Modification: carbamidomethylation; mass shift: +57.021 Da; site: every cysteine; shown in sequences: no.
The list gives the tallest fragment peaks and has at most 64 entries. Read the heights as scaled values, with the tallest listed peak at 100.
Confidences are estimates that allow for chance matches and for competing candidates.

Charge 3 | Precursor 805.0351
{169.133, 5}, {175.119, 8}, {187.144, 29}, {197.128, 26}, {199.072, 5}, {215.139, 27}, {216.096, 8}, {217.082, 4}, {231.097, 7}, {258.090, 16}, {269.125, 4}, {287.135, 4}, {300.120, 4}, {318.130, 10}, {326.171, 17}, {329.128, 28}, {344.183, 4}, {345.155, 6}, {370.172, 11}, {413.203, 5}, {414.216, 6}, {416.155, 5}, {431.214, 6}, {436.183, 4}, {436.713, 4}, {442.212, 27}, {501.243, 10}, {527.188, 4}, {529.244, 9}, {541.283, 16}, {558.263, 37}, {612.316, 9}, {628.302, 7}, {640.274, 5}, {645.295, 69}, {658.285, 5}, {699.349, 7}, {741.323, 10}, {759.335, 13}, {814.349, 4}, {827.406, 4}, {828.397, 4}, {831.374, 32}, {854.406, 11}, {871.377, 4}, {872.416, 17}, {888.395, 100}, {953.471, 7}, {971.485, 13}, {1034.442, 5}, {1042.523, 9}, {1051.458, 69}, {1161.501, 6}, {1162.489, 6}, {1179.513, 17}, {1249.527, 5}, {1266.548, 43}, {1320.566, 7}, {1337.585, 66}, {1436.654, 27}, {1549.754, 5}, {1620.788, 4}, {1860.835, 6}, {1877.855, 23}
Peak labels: nothing assigned
Proposed sequence: no peptide assigned
Observed mass: 2412.083 Da

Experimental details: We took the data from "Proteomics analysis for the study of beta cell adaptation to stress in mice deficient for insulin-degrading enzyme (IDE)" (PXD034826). Sample source (organism): Mus musculus. Conditions of this sample: strain: NOD; material: pancreatic islets. The protein sample was treated with trypsin for digestion. Tandem mass spectra were obtained on timsTOF. Charge deconvolution was applied to those fragments whose charge was readable.